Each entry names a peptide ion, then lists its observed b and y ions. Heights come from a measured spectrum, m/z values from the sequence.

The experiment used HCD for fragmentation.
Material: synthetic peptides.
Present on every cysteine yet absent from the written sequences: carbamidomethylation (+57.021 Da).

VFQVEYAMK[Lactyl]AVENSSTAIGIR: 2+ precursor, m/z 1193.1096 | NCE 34
    Peak: 175.119 / 33 = y(1)
    Peak: 247.144 / 18 = b(2)
    Peak: 288.203 / 3 = y(2)
    Peak: 345.224 / 47 = y(3)
    Peak: 375.203 / 57 = b(3)
    Peak: 458.309 / 18 = y(4)
    Peak: 474.271 / 10 = b(4)
    Peak: 529.346 / 14 = y(5)
    Peak: 603.314 / 9 = b(5)
    Peak: 630.393 / 7 = y(6)
    Peak: 717.425 / 12 = y(7)
    Peak: 766.377 / 6 = b(6)
    Peak: 804.457 / 15 = y(8)
    Peak: 837.414 / 11 = b(7)
    Peak: 918.500 / 43 = y(9)
    Peak: 968.455 / 5 = b(8)
    Peak: 1047.543 / 61 = y(10)
    Peak: 1146.611 / 56 = y(11)
    Peak: 1168.571 / 5 = b(9)
    Peak: 1217.648 / 100 = y(12)
    Peak: 1239.608 / 4 = b(10)
    Peak: 1417.765 / 54 = y(13)
    Peak: 1548.805 / 53 = y(14)
    Peak: 1619.842 / 47 = y(15)
    Peak: 1782.906 / 26 = y(16)
    Peak: 1911.948 / 16 = y(17)

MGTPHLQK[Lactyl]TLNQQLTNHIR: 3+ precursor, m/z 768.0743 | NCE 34
    Peak: 175.119 / 45 = y(1)
    Peak: 189.069 / 13 = b(2)
    Peak: 213.135 / 4 = y(3)++
    Peak: 288.203 / 21 = y(2)
    Peak: 290.117 / 12 = b(3)
    Peak: 320.680 / 5 = y(5)++
    Peak: 377.222 / 10 = y(6)++
    Peak: 425.262 / 19 = y(3)
    Peak: 483.247 / 9 = b(8)++
    Peak: 524.229 / 6 = b(5)
    Peak: 533.771 / 11 = b(9)++
    Peak: 539.305 / 30 = y(4)
    Peak: 590.313 / 6 = b(10)++
    Peak: 637.313 / 16 = b(6)
    Peak: 640.353 / 100 = y(5)
    Peak: 647.335 / 6 = b(11)++
    Peak: 711.364 / 14 = b(12)++
    Peak: 753.437 / 95 = y(6)
    Peak: 765.371 / 18 = b(7)
    Peak: 881.495 / 76 = y(7)
    Peak: 889.997 / 6 = y(14)++
    Peak: 965.487 / 23 = b(8)
    Peak: 1007.053 / 7 = y(16)++
    Peak: 1009.554 / 43 = y(8)
    Peak: 1066.535 / 25 = b(9)
    Peak: 1123.597 / 52 = y(9)
    Peak: 1179.619 / 13 = b(10)
    Peak: 1236.681 / 12 = y(10)
    Peak: 1293.662 / 15 = b(11)
    Peak: 1337.728 / 6 = y(11)
    Peak: 1421.721 / 6 = b(12)

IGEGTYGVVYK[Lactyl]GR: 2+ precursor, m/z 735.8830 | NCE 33
    Peak: 171.113 / 14 = b(2)
    Peak: 175.119 / 10 = y(1)
    Peak: 232.140 / 11 = y(2)
    Peak: 300.155 / 5 = b(3)
    Peak: 357.177 / 3 = b(4)
    Peak: 432.257 / 13 = y(3)
    Peak: 458.225 / 1 = b(5)
    Peak: 507.274 / 1 = y(8)++
    Peak: 595.320 / 36 = y(4)
    Peak: 621.288 / 1 = b(6)
    Peak: 694.388 / 55 = y(5)
    Peak: 777.378 / 2 = b(8)
    Peak: 793.457 / 19 = y(6)
    Peak: 850.478 / 100 = y(7)
    Peak: 876.446 / 1 = b(9)
    Peak: 1013.541 / 70 = y(8)
    Peak: 1039.510 / 1 = b(10)
    Peak: 1114.589 / 21 = y(9)
    Peak: 1171.611 / 35 = y(10)
    Peak: 1300.653 / 7 = y(11)
    Peak: 1357.675 / 25 = y(12)

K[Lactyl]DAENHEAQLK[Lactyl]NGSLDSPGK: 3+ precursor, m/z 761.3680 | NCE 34
    Peak: 147.113 / 30 = y(1)
    Peak: 204.134 / 15 = y(2)
    Peak: 301.187 / 100 = y(3)
    Peak: 316.150 / 30 = b(2)
    Peak: 384.170 / 7 = b(6)++
    Peak: 387.187 / 16 = b(3)
    Peak: 388.219 / 56 = y(4)
    Peak: 448.691 / 32 = b(7)++
    Peak: 484.209 / 20 = b(8)++
    Peak: 503.246 / 24 = y(5)
    Peak: 516.230 / 5 = b(4)
    Peak: 548.239 / 38 = b(9)++
    Peak: 616.330 / 10 = y(6)
    Peak: 703.362 / 14 = y(7)
    Peak: 760.384 / 43 = y(8)
    Peak: 761.860 / 16 = b(12)++
    Peak: 767.332 / 8 = b(6)
    Peak: 874.427 / 80 = y(9)
    Peak: 896.374 / 29 = b(7)
    Peak: 967.412 / 31 = b(8)
    Peak: 983.977 / 6 = y(18)++
    Peak: 1074.543 / 31 = y(10)
    Peak: 1095.470 / 58 = b(9)
    Peak: 1187.627 / 15 = y(11)
    Peak: 1208.554 / 48 = b(10)

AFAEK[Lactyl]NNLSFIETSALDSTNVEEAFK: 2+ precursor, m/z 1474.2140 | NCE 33
    Peak: 147.113 / 37 = y(1)
    Peak: 219.113 / 51 = b(2)
    Peak: 294.181 / 35 = y(2)
    Peak: 365.218 / 50 = y(3)
    Peak: 419.193 / 41 = b(4)
    Peak: 494.261 / 52 = y(4)
    Peak: 619.309 / 53 = b(5)
    Peak: 623.304 / 100 = y(5)
    Peak: 733.352 / 26 = b(6)
    Peak: 836.415 / 42 = y(7)
    Peak: 847.394 / 37 = b(7)
    Peak: 960.479 / 40 = b(8)
    Peak: 1024.495 / 91 = y(9)
    Peak: 1139.521 / 67 = y(10)
    Peak: 1252.606 / 33 = y(11)
    Peak: 1410.675 / 43 = y(13)
    Peak: 1511.722 / 49 = y(14)
    Peak: 1640.765 / 71 = y(15)
    Peak: 1753.849 / 37 = y(16)

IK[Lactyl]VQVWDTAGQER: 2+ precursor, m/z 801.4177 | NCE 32
    Peak: 175.119 / 25 = y(1)
    Peak: 304.162 / 7 = y(2)
    Peak: 314.207 / 100 = b(2)
    Peak: 331.167 / 6 = y(6)++
    Peak: 413.276 / 31 = b(3)
    Peak: 432.220 / 2 = y(3)
    Peak: 481.720 / 1 = y(8)++
    Peak: 489.242 / 7 = y(4)
    Peak: 541.334 / 30 = b(4)
    Peak: 557.301 / 1 = b(9)++
    Peak: 560.279 / 11 = y(5)
    Peak: 595.283 / 6 = y(10)++
    Peak: 640.403 / 4 = b(5)
    Peak: 661.326 / 32 = y(6)
    Peak: 776.353 / 15 = y(7)
    Peak: 826.482 / 1 = b(6)
    Peak: 962.433 / 56 = y(8)
    Peak: 1061.501 / 22 = y(9)
    Peak: 1189.560 / 45 = y(10)
    Peak: 1288.628 / 49 = y(11)

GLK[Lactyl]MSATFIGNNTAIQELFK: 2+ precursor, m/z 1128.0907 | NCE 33
    Peak: 147.113 / 37 = y(1)
    Peak: 171.113 / 16 = b(2)
    Peak: 294.181 / 100 = y(2)
    Peak: 371.229 / 54 = b(3)
    Peak: 407.265 / 55 = y(3)
    Peak: 502.269 / 14 = b(4)
    Peak: 536.308 / 40 = y(4)
    Peak: 664.366 / 75 = y(5)
    Peak: 777.451 / 26 = y(6)
    Peak: 848.488 / 33 = y(7)
    Peak: 949.535 / 22 = y(8)

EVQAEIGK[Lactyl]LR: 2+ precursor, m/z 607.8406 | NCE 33
    Peak: 175.119 / 22 = y(1)
    Peak: 229.118 / 9 = b(2)
    Peak: 288.203 / 14 = y(2)
    Peak: 329.716 / 3 = y(5)++
    Peak: 357.177 / 14 = b(3)
    Peak: 428.214 / 6 = b(4)
    Peak: 488.319 / 11 = y(3)
    Peak: 493.785 / 1 = y(8)++
    Peak: 543.319 / 1 = y(9)++
    Peak: 545.341 / 100 = y(4)
    Peak: 557.257 / 4 = b(5)
    Peak: 658.425 / 76 = y(5)
    Peak: 727.362 / 1 = b(7)
    Peak: 787.467 / 70 = y(6)
    Peak: 858.504 / 98 = y(7)
    Peak: 986.563 / 43 = y(8)

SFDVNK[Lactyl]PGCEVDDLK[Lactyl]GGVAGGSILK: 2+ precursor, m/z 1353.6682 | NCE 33
    Peak: 147.113 / 11 = y(1)
    Peak: 235.108 / 22 = b(2)
    Peak: 260.197 / 16 = y(2)
    Peak: 350.135 / 100 = b(3)
    Peak: 373.281 / 13 = y(3)
    Peak: 449.203 / 12 = b(4)
    Peak: 517.334 / 18 = y(5)
    Peak: 563.246 / 23 = b(5)
    Peak: 574.356 / 56 = y(6)
    Peak: 645.393 / 59 = y(7)
    Peak: 763.362 / 67 = b(6)
    Peak: 801.483 / 31 = y(9)
    Peak: 858.504 / 93 = y(10)
    Peak: 1058.620 / 49 = y(11)
    Peak: 1171.704 / 31 = y(12)
    Peak: 1286.731 / 31 = y(13)
    Peak: 1401.758 / 40 = y(14)
    Peak: 1500.827 / 16 = y(15)
    Peak: 1629.869 / 18 = y(16)